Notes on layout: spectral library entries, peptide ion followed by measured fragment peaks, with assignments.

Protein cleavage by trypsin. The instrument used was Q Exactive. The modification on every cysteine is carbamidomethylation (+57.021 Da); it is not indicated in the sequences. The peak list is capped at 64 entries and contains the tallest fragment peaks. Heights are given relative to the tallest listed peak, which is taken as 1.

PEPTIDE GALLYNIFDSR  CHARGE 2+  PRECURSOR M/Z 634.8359
157.096 (Intensität 0.05); 157.133 (Intensität 0.06) = AL-CO internal; 158.092 (Intensität 0.03) = y(1)-NH3+; 159.090 (Intensität 0.04); 171.111 (Intensität 0.04); 175.118 (Intensität 0.19) = y(1)+;
185.090 (Intensität 0.06); 185.127 (Intensität 0.12) = AL internal; 186.089 (Intensität 0.03); 187.142 (Intensität 0.03); 197.127 (Intensität 0.13); 199.179 (Intensität 0.13) = LL-CO internal;
201.122 (Intensität 0.05); 214.153 (Intensität 0.04) = a(3)+; 227.174 (Intensität 0.04) = LL internal; 228.133 (Intensität 0.07) = NI internal; 228.173 (Intensität 0.03); 242.110 (Intensität 0.04);
242.148 (Intensität 0.84) = b(3)+; 245.123 (Intensität 0.03) = y(2)-NH3+; 249.121 (Intensität 0.13); 249.158 (Intensität 0.05) = LY-CO internal; 259.140 (Intensität 0.04); 260.195 (Intensität 0.03);
262.149 (Intensität 0.74) = y(2)+; 277.116 (Intensität 0.07); 277.151 (Intensität 0.03) = LY internal; 278.111 (Intensität 0.11) = YN internal; 283.139 (Intensität 0.05); 292.126 (Intensität 0.04);
300.153 (Intensität 0.05); 317.218 (Intensität 0.03); 327.236 (Intensität 0.04) = a(4)+; 348.162 (Intensität 0.03); 355.231 (Intensität 0.06) = b(4)+; 370.170 (Intensität 0.04);
374.236 (Intensität 0.11); 377.176 (Intensität 0.06) = y(3)+; 391.196 (Intensität 0.05) = LYN internal; 445.546 (Intensität 0.03); 487.320 (Intensität 0.05); 524.241 (Intensität 0.22) = y(4)+;
637.326 (Intensität 0.14) = y(5)+; 638.316 (Intensität 0.04); 657.422 (Intensität 0.16); 734.349 (Intensität 0.06) = y(6)-NH3+; 751.366 (Intensität 0.48) = y(6)+; 766.374 (Intensität 0.13);
770.504 (Intensität 0.12); 853.513 (Intensität 0.05); 854.531 (Intensität 0.08); 897.406 (Intensität 0.04) = y(7)-NH3+; 901.547 (Intensität 0.18); 914.430 (Intensität 1.00) = y(7)+;
993.488 (Intensität 0.07); 1027.512 (Intensität 0.37) = y(8)+
Match confidence: almost certain

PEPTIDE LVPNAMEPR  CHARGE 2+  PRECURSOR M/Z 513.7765
158.092 (Intensität 0.04) = y(1)-NH3+; 167.081 (Intensität 0.11); 169.133 (Intensität 0.04); 171.112 (Intensität 0.04); 173.128 (Intensität 0.15); 175.071 (Intensität 0.12);
175.119 (Intensität 0.31) = y(1)+; 183.113 (Intensität 0.07); 184.108 (Intensität 0.12) = PN-CO internal; 185.164 (Intensität 0.60) = a(2)+; 186.123 (Intensität 0.05); 187.107 (Intensität 0.05);
187.142 (Intensität 0.10); 201.123 (Intensität 0.11); 204.134 (Intensität 0.11); 212.102 (Intensität 0.34) = PN internal; 213.159 (Intensität 0.17) = b(2)+; 215.138 (Intensität 0.06);
217.136 (Intensität 0.05); 223.107 (Intensität 0.05); 228.134 (Intensität 0.05); 249.159 (Intensität 0.46); 251.101 (Intensität 0.06); 255.144 (Intensität 0.14) = y(2)-NH3+;
272.171 (Intensität 1.00) = y(2)+; 274.125 (Intensität 0.04); 276.157 (Intensität 0.03); 277.155 (Intensität 0.12); 279.098 (Intensität 0.04); 283.139 (Intensität 0.27) = PNA internal;
303.202 (Intensität 0.04); 321.154 (Intensität 0.17); 329.192 (Intensität 0.05); 331.159 (Intensität 0.04); 348.187 (Intensität 0.16); 399.184 (Intensität 0.04) = y(7)-NH3++;
401.215 (Intensität 0.15) = y(3)+; 407.695 (Intensität 0.30) = y(7)++; 418.210 (Intensität 0.05); 435.235 (Intensität 0.52); 461.270 (Intensität 0.06); 525.265 (Intensität 0.06);
532.254 (Intensität 0.23) = y(4)+; 535.243 (Intensität 0.04); 550.256 (Intensität 0.04); 590.311 (Intensität 0.04); 603.289 (Intensität 0.48) = y(5)+; 622.328 (Intensität 0.12);
624.330 (Intensität 0.15); 636.306 (Intensität 0.04); 672.370 (Intensität 0.05); 679.305 (Intensität 0.11); 700.310 (Intensität 0.13) = y(6)-NH3+; 717.331 (Intensität 0.67) = y(6)+;
735.417 (Intensität 0.04); 739.359 (Intensität 0.25); 749.374 (Intensität 0.04); 750.338 (Intensität 0.31); 752.386 (Intensität 0.14); 814.386 (Intensität 0.93) = y(7)+;
852.443 (Intensität 0.14); 911.433 (Intensität 0.04); 912.432 (Intensität 0.11); 913.415 (Intensität 0.18)
Match confidence: highly likely

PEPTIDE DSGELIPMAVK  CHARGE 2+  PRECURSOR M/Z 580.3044
155.116 (Intensität 0.04); 157.132 (Intensität 0.06); 158.090 (Intensität 0.03); 159.076 (Intensität 0.05); 159.090 (Intensität 0.08); 169.132 (Intensität 0.05);
171.112 (Intensität 0.28); 175.070 (Intensität 0.27) = a(2)+; 175.118 (Intensität 0.22); 181.060 (Intensität 0.04); 183.111 (Intensität 0.05); 183.148 (Intensität 0.04);
185.054 (Intensität 0.20) = b(2)-H2O+; 185.164 (Intensität 0.15); 187.070 (Intensität 0.26); 187.106 (Intensität 0.08); 199.180 (Intensität 0.05); 200.138 (Intensität 0.14);
201.105 (Intensität 0.04); 201.122 (Intensität 0.39); 203.065 (Intensität 0.17) = b(2)+; 207.110 (Intensität 0.03); 213.158 (Intensität 0.06); 215.102 (Intensität 0.05);
215.137 (Intensität 0.08); 216.097 (Intensität 0.17); 228.132 (Intensität 0.06); 229.098 (Intensität 0.12); 229.118 (Intensität 0.08); 242.077 (Intensität 0.27) = b(3)-H2O+;
246.179 (Intensität 0.06) = y(2)+; 248.158 (Intensität 0.04); 260.084 (Intensität 0.04) = b(3)+; 260.195 (Intensität 0.05); 270.181 (Intensität 0.04); 272.171 (Intensität 0.07);
274.100 (Intensität 0.07) = SGE internal; 300.132 (Intensität 0.28); 315.165 (Intensität 0.04); 317.217 (Intensität 0.15) = y(3)+; 339.199 (Intensität 0.05); 361.135 (Intensität 0.05) = a(4)+;
371.116 (Intensität 0.05) = b(4)-H2O+; 371.208 (Intensität 0.13); 389.127 (Intensität 0.21) = b(4)+; 399.202 (Intensität 0.16) = PMAV internal; 448.257 (Intensität 0.04) = y(4)+; 486.265 (Intensität 0.04);
502.209 (Intensität 0.06) = b(5)+; 512.291 (Intensität 0.05); 545.309 (Intensität 1.00) = y(5)+; 604.319 (Intensität 0.08); 658.392 (Intensität 0.24) = y(6)+; 771.475 (Intensität 0.21) = y(7)+;
774.420 (Intensität 0.21); 836.411 (Intensität 0.15); 854.473 (Intensität 0.08); 884.429 (Intensität 0.08); 889.450 (Intensität 0.22); 931.484 (Intensität 0.05);
949.494 (Intensität 0.07); 957.536 (Intensität 0.13) = y(9)+; 988.515 (Intensität 0.22); 1139.446 (Intensität 0.17)
Match confidence: almost certain